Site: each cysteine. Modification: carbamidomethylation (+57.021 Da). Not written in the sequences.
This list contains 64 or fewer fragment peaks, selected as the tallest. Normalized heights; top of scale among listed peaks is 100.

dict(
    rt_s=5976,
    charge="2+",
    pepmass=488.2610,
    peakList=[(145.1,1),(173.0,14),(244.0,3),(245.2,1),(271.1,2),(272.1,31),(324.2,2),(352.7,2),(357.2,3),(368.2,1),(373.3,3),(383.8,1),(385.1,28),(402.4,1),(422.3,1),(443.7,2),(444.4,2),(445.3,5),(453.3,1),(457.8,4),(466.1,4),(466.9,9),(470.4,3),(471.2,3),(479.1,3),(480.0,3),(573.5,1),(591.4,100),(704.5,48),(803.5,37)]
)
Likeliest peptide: [+43.0058]-EVLPFEAK, probability 40% / other, probability 60%
Peak assignments:
173.0	b1
244.0	a2
272.1	b2
357.2	a3
385.1	b3
591.4	y5
704.5	y6
803.5	y7

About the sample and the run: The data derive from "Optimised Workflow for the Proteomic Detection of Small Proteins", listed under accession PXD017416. The sample derives from Bacillus subtilis subsp. subtilis str. 168. Enzymatic digestion was performed using trypsin. Which fragmentation method? CID. Low-resolution MS/MS; allow 0.5 m/z on fragment masses.